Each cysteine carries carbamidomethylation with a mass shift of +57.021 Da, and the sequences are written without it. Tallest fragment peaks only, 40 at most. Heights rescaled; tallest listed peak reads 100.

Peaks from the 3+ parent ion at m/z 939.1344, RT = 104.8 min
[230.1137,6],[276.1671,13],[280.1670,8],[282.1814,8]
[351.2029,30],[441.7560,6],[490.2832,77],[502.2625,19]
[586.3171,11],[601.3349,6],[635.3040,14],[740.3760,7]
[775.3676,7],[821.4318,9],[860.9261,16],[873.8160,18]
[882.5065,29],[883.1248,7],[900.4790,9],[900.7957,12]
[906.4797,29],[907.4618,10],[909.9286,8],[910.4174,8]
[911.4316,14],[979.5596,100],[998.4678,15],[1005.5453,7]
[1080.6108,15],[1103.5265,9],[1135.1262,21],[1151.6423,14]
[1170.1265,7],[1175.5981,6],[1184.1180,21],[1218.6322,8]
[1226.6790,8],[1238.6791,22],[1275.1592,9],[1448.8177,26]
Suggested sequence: APLS[Phospho]PSLNSRPS[Phospho]PISATPPALVPETR - 0.95
PTMs: phosphorylation on S4 and phosphorylation on S12 | Formula: C117H197N33O43P2 | Bonds covered: 12 of 25 | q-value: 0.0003 | Source protein: F-box only protein 42 (FBXO42, Q6P3S6) | Residues the ladder does not order: A1-L3, P5-R10, P11-S12, P13-I14, P19-L21, P23-E24, T25-R26
Peak identities:
  276.1671 y(2)
  282.1814 b(3)
  351.2029 b(4)-H3PO4
  441.7560 y(8)²⁺
  490.2832 y(9)²⁺
  502.2625 y(4)
  601.3349 y(5)
  635.3040 b(12)-H3PO4²⁺
  740.3760 b(14)-H3PO4²⁺
  882.5065 y(8)
  906.4797 prec-H3PO4³⁺
  910.4174 b(17)-NH3²⁺
  979.5596 y(9)
  1005.5453 b(10)-H3PO4
  1080.6108 y(10)
  1103.5265 b(10)
  1135.1262 y(22)-H3PO4²⁺
  1151.6423 y(11)
  1175.5981 y(22)-NH3²⁺
  1184.1180 y(22)²⁺
  1218.6322 y(23)-H3PO4²⁺
  1238.6791 y(12)
  1275.1592 y(24)-H3PO4²⁺
  1448.8177 y(14)

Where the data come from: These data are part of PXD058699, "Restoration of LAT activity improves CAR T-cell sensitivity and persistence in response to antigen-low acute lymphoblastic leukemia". The biological source of the sample is Homo sapiens. The sample: strain: Jurkat (CD22BBz CAR clone) co-incubated with NALM6; material: cells; time: 15 min co-incubation; extract: phosphopeptides (TiO2 and Fe-NTA enrichment); fraction: high pH fraction 11. Digestion enzyme: trypsin. Instrument used: Q Exactive HF-X. Fragmentation used: HCD.